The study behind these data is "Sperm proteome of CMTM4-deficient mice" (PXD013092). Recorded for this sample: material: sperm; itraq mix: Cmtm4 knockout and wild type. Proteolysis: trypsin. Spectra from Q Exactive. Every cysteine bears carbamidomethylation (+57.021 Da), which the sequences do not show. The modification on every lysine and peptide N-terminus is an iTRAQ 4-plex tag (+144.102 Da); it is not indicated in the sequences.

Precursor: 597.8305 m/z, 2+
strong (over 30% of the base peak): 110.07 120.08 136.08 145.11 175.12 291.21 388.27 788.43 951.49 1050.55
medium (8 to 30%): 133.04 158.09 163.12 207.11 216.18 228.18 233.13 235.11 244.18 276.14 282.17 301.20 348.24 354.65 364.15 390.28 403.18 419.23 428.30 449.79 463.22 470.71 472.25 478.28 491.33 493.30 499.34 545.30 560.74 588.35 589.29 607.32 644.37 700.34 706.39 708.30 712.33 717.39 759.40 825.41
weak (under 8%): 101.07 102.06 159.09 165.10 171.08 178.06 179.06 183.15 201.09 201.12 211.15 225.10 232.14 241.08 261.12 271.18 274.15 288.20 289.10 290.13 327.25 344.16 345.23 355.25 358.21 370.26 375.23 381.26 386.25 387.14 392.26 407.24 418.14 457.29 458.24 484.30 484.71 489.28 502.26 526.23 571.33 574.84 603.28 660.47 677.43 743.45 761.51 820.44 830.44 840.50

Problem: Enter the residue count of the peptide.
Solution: Residue count: 9.

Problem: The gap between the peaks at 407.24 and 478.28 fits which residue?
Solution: A residue mass of 71.04, that of alanine (A), matches the observed gap of 71.04.

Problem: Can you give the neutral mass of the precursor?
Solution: 1193.646 Da; that is (m/z − 1.00728) times 2.

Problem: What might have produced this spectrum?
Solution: VYAEVNSLR
Match confidence: very high, 99%

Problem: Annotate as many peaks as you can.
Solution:
ion	m/z
y8	951.49
cleaved tag	145.11
y1	175.12
y7	788.43
imm Y	136.08
y5	588.35
b1	244.18
b4	607.32
a1	216.18
y6	717.39
b3	478.28
y1-NH3	158.09
y4-NH3	472.25
internal YAE	364.15
b5	706.39
internal YAEV	463.22
b2	407.24
y4	489.28
y2-NH3	271.18
imm E	102.06
y2	288.20
b6	820.44
y3	375.23
y3-NH3	358.21

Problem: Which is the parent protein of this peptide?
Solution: Casein kinase II subunit alpha' (Csnk2a2, O54833), residues 12 to 20.